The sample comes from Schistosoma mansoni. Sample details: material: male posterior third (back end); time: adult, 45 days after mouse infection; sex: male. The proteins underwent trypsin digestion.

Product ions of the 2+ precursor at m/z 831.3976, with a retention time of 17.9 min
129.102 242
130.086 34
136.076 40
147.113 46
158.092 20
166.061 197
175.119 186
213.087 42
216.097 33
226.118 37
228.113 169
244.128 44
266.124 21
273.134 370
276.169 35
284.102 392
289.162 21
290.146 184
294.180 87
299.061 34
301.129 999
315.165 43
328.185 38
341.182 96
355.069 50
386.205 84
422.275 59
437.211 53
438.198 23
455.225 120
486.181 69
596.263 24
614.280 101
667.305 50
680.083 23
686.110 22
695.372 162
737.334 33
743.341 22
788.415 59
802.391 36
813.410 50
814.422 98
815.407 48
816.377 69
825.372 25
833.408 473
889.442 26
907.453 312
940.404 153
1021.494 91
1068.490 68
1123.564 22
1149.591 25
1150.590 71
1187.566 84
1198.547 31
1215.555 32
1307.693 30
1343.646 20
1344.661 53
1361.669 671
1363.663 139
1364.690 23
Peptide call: YHPDKNPDSADKFK (0.99)
PTMs: none
Calculated mass: 1660.7845 Da
Intensity explained: 54%
Bond coverage: 8 of 13
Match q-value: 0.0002
Protein match: Putative hsp40, subfamily A, members 1,2,4 (G4V805)
Precursor neutral mass: 1660.781 Da
Assignments: 147.113 y1 | 294.180 y2 | 422.275 y3 | 695.372 y6 | 907.453 y8 | 1021.494 y9 | 1149.591 y10 | 1361.669 y12 | 301.129 b2 | 129.102 y1-H2O | 130.086 y1-NH3 | 276.169 y2-H2O | 889.442 y8-H2O | 737.334 b6-H2O | 273.134 a2 | 213.087 PD internal | 244.128 DK internal | 315.165 ADK internal | 341.182 PDK internal | 455.225 PDKN internal | 486.181 PDSAD internal | 614.280 PDSADK internal | 667.305 PDKNPD internal | 136.076 Y immonium